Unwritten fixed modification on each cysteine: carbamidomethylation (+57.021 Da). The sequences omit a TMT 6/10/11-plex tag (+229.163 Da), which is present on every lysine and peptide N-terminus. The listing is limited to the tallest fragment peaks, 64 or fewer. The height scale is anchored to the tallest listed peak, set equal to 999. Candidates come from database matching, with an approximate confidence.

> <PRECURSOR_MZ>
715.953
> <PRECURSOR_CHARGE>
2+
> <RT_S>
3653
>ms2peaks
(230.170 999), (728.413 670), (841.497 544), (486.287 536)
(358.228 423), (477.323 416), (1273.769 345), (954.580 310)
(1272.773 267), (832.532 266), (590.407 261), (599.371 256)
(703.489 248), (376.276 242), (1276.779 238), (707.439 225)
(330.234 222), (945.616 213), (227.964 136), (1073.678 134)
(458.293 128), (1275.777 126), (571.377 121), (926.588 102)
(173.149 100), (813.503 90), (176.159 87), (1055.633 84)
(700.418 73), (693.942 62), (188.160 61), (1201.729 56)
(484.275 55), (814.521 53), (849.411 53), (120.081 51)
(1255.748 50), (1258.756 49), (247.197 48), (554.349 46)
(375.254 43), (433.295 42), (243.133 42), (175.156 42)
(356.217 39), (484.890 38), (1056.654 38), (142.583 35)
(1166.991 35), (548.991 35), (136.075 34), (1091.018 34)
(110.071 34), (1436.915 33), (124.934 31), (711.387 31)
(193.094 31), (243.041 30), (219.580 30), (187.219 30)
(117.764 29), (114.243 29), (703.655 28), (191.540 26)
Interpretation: QQIELITK (99%)
Mods: only the fixed ones
Calculated mass: 1429.8910 Da
Explained intensity: 74%
Bond coverage: 7 of 7
Source protein: Rho-associated protein kinase (Rok, Q9U779)
Organism: Drosophila melanogaster
Peaks accounted for: 230.170: cleaved tag | 728.413: b4 | 841.497: b5 | 486.287: b2 | 358.228: b1 | 477.323: y2 | 954.580: b6 | 832.532: y5 | 590.407: y3 | 599.371: b3 | 703.489: y4 | 376.276: y1 | 707.439: parent-NH3++ | 330.234: a1 | 945.616: y6 | 1073.678: y7 | 458.293: a2 | 571.377: a3 | 926.588: a6 | 813.503: a5 | 1055.633: b7 | 700.418: a4 | 484.275: QIEL internal | 814.521: y5-H2O | 243.133: IE internal | 356.217: IEL internal | 1056.654: y7-NH3 | 711.387: b4-NH3

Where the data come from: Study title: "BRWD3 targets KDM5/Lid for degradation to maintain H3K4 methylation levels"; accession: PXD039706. Species sampled: Drosophila melanogaster. The sample: material: embryos; time: 18-24 h after egg laying; extract: anti-HA immunoprecipitation; mixed conditions: BRWD3-HA IP and Oregon-R control IP, 3 replicates each. Digest: trypsin. The peptide ions were fragmented by HCD; the mass spectrometer was Orbitrap Fusion.